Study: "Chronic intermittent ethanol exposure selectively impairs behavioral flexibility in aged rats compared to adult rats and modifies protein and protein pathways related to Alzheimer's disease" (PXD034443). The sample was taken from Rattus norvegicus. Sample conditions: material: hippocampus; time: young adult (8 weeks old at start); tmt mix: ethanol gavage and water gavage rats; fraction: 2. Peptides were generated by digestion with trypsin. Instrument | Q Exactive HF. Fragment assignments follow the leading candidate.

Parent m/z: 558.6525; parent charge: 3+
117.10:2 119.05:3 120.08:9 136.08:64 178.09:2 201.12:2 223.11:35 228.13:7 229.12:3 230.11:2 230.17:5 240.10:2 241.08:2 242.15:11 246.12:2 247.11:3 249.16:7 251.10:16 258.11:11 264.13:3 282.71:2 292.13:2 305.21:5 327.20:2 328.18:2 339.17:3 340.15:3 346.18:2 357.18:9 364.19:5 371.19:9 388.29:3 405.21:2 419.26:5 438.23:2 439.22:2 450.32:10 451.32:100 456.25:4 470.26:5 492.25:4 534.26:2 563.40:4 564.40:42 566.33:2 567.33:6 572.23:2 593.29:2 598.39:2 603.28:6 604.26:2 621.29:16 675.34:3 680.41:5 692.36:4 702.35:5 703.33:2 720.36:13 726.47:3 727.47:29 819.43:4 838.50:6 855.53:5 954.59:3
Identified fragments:
451.32,y1 +K(tmtpro)
564.40,y2 +I
282.71,y2^2+
727.47,y3 +Y
855.53,y4 +Q
954.59,y5 +V
251.10,b2 +SY
364.19,b3 +I
492.25,b4 +Q
621.29,b5 +E
720.36,b6 +V
819.43,b7 +V
838.50,y4-NH3
346.18,b3-H2O
603.28,b5-H2O
604.26,b5-NH3
702.35,b6-H2O
703.33,b6-NH3
223.11,a2
593.29,a5
692.36,a6
201.12,internal EV-CO
228.13,internal VQ
229.12,internal EV
230.11,internal QE-CO
240.10,internal QE-H2O
242.15,internal IQ
258.11,internal QE
264.13,internal QY-CO
292.13,internal QY
327.20,internal VVQ
339.17,internal QEV-H2O
357.18,internal QEV
371.19,internal IQE
405.21,internal YIQ
456.25,internal QEVV
470.26,internal IQEV
534.26,internal YIQE
136.08,imm. Y
305.21,cleaved tag
Likeliest peptide: SYIQEVVQYIK(tmtpro)
P(correct): 99%
Modified residues: a TMTpro tag on K11 | Elemental formula: C72[13C]7H125N15[15N]2O22 | Precursor error: -0.2 ppm | Share of listed intensity explained: 84% | Protein's organism: Rattus norvegicus